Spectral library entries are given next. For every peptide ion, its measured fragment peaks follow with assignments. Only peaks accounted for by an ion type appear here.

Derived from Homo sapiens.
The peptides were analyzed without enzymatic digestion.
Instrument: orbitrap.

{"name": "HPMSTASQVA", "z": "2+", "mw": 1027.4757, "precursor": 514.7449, "mz": [110.071,171.113,189.123,235.119,347.651,348.149,356.658,366.156,435.181,453.191,536.229,554.239,597.280,607.265,625.276,694.297,712.311,822.356,840.369], "y": [737,84,375,972,148,801,81,90,119,135,627,551,180,551,681,1000,297,826,389], "assignment": ["imm(H)","y2-H2O","y2","b2","b7-H2O 2+","b3-H2O","b7 2+","b3","b4-H2O","b4","b5-H2O","b5","a6","b6-H2O","b6","b7-H2O","b7","b8-H2O","b8"]}
Est. probability: 99%

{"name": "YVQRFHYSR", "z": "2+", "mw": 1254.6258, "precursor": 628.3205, "mz": [110.071,112.087,136.076,157.109,158.093,175.119,228.134,235.144,262.151,263.140,285.135,301.129,408.188,425.214,433.224,497.751,530.271,545.248,546.788,547.298,562.273,666.373,691.329,694.369,709.340,803.429,814.402,831.426,848.414,966.494,976.474,994.488,1053.526,1063.508,1075.541,1081.523,1255.632], "y": [47,28,298,11,24,125,11,149,25,20,16,13,14,52,12,12,11,13,19,56,61,22,12,20,114,156,13,172,66,35,215,20,44,18,78,29,1000], "assignment": ["imm(H)","imm(R-NH3)","imm(Y)","y1-H2O","y1-NH3","y1","int VQ","a2","y2","b2","int FH","int HY","y3-NH3","y3","y6 2+","b7 2+","b4-NH3","y4-NH3","y8 2+","b4","y4","a5","y5-H2O","b5","y5","a6","b6-NH3","b6","y6-NH3","a7","b7-H2O","b7","a8","b8-H2O","y8-NH3","b8","precursor"]}
Est. probability: 99%

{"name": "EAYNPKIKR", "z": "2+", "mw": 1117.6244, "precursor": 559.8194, "mz": [112.087,136.076,158.092,173.092,175.119,183.076,201.087,207.113,226.155,235.108,250.119,278.114,286.188,303.214,339.239,340.198,346.140,364.150,399.271,416.298,467.333,527.366,544.392,624.419,641.445,738.462,755.488,901.523,918.552,989.591], "y": [15,478,16,145,181,60,133,41,83,23,20,71,19,45,16,13,28,26,13,93,18,14,68,86,1000,195,323,86,237,86], "assignment": ["imm(R-NH3)","imm(Y)","y1-NH3","a2","y1","b2-H2O","b2","int AY-CO","int PK","int AY","int YN-CO","int YN","y2-NH3","y2","int PKI","int NPK","b3-H2O","b3","y3-NH3","y3","int PKIK","y4-NH3","y4","y5-NH3","y5","y6-NH3","y6","y7-NH3","y7","y8"]}
Est. probability: 99%

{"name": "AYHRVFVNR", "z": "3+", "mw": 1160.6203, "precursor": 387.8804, "mz": [110.071,112.087,120.081,136.076,158.092,175.119,207.113,217.097,219.149,235.108,247.144,264.638,272.136,289.162,294.167,301.130,371.204,393.235,457.230,528.268,535.298,537.285,540.304,617.342,634.366,773.442,790.468,910.500,927.527,1090.590], "y": [202,49,92,653,22,144,187,12,21,37,15,28,68,51,36,26,20,11,10,25,96,22,32,19,183,143,159,243,1000,354], "assignment": ["imm(H)","imm(R-NH3)","imm(F)","imm(Y)","y1-NH3","y1","a2","b2-H2O","int VF-CO","b2","int VF","b4 2+","y2-NH3","y2","int HR","int YH","y3-NH3","int HRV","int YHR","b4","y4","y8-NH3 2+","int HRVF","y5-NH3","y5","y6-NH3","y6","y7-NH3","y7","y8"]}
Est. probability: 99%

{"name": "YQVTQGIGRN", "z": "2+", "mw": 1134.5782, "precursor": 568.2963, "mz": [86.097,136.076,200.139,228.135,264.135,275.103,287.135,292.129,346.182,391.198,477.758,516.288,627.318,644.349,728.367,745.394,827.437,844.464,955.492], "y": [17,979,17,17,23,121,17,621,86,80,29,177,25,172,87,794,151,1000,37], "assignment": ["imm(L/I)","imm(Y)","int QV-CO","int QV","a2","b2-NH3","int TQG","b2","y3","b3","y9-H2O 2+","y5","y6-NH3","y6","y7-NH3","y7","y8-NH3","y8","y9-NH3"]}
Est. probability: 99%